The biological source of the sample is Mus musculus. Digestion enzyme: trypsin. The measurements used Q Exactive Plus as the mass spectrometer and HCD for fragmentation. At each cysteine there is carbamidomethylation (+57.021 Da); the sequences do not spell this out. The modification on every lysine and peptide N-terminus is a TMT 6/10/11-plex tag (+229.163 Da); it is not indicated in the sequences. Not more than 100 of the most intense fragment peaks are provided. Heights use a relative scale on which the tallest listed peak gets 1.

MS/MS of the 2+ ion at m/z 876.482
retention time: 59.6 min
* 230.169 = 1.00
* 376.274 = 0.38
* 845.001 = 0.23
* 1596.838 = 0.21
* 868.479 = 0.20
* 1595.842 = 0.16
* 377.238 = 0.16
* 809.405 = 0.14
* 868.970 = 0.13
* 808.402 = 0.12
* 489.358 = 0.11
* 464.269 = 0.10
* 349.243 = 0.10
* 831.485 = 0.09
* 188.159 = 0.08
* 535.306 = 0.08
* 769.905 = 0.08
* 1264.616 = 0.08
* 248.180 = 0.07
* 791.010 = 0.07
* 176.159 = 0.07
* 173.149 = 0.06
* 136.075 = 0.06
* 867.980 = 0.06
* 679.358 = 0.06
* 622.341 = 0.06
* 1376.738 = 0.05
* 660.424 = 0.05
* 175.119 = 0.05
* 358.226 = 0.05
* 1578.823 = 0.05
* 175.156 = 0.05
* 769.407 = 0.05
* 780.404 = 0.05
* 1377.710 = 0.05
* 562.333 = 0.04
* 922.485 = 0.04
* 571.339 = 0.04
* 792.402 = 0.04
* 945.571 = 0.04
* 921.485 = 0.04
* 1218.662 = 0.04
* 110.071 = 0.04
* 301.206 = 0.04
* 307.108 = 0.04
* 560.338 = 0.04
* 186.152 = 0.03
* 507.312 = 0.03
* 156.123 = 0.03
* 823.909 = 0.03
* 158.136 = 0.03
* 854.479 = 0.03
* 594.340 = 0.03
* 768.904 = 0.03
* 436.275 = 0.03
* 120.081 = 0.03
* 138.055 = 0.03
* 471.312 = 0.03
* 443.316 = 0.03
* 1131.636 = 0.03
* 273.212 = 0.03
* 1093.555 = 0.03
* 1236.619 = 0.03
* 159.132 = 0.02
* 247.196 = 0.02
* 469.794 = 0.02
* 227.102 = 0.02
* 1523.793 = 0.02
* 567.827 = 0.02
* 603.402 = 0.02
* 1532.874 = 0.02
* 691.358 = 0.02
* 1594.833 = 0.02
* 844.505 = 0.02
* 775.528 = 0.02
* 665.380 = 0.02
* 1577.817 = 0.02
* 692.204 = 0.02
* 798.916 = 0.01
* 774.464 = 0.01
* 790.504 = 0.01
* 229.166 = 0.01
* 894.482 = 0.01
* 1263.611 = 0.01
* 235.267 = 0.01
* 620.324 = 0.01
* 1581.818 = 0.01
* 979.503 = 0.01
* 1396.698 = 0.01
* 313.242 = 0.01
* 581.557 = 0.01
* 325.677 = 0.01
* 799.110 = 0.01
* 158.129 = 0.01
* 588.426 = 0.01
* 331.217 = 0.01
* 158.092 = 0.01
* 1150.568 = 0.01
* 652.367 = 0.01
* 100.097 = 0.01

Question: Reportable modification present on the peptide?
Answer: None.

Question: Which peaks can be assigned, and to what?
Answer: 376.274 y1 +K | 489.358 y2 +I | 603.402 y3 +N | 660.424 y4 +G | 774.464 y5 +N | 831.485 y6 +G | 377.238 b1 +F | 464.269 b2 +S | 535.306 b3 +A | 622.341 b4 +S | 679.358 b5 +G | 808.402 b6 +E | 921.485 b7 +L | 1263.611 b11 | 349.243 a1 | 436.275 a2 | 507.312 a3 | 594.340 a4 | 780.404 a6 | 867.980 precursor-17(2+) | 120.081 imm. F | 230.169 cleaved tag | 922.485 b7 13C

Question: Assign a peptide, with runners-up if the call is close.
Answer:
  FSASGELGNGNIK [0.99]

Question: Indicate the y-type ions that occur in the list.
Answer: y1, y2, y3, y4, y5 and y6.

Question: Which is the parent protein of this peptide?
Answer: Proliferating cell nuclear antigen (Pcna, P17918), residues 169 to 181.

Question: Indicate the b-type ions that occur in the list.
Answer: b1, b2, b3, b4, b5, b6, b7 and b11.

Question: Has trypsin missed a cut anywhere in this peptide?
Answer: No missed sites.